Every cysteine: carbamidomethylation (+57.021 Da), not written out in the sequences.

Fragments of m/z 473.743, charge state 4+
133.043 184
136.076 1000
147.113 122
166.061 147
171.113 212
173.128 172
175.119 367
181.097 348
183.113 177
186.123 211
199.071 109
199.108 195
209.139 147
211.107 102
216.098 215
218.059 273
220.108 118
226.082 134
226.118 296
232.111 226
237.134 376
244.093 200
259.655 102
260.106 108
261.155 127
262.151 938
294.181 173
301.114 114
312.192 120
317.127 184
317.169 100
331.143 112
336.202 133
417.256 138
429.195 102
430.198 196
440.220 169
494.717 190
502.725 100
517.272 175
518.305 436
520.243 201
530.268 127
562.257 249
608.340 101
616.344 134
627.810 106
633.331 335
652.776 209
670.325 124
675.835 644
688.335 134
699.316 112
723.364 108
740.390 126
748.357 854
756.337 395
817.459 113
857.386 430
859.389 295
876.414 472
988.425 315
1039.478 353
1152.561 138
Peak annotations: {"y(1) +R": 175.119, "y(3) +NK": 417.256, "y(4) +T": 518.305, "y(4) 2+": 259.655, "y(5) +D": 633.331, "y(5) 2+": 317.169, "y(6) +D": 748.357, "y(7) +Q": 876.414, "y(8) +Y": 1039.478, "y(8) 2+": 520.243, "y(9) +L": 1152.561, "y(11) 2+ +PT": 675.835, "b(7)": 740.390, "y(7)-NH3": 859.389, "y(7)-NH3 2+": 430.198, "b(2)-NH3": 211.107, "b(7)-NH3": 723.364, "PTL-H2O internal": 294.181, "NEG internal": 301.114, "PTL internal": 312.192, "Imm-Y": 136.076}
First choice: INEGKPTLYQDDTNKR
Probability: 99%
Lower-ranked matches: -
PTMs: none
Chemical formula: C80H130N24O29
Theoretical neutral mass: 1890.9436 Da
Share of listed intensity explained: 42%
Bonds covered: 9 of 15
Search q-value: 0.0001
Protein match: Periplakin (PPL, A0A671V0I1)
Location: 55-70

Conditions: Organism: Sparus aurata. Sample conditions: material: skin mucus; treatment: hypoxia. The proteins underwent trypsin digestion. Run on Q Exactive.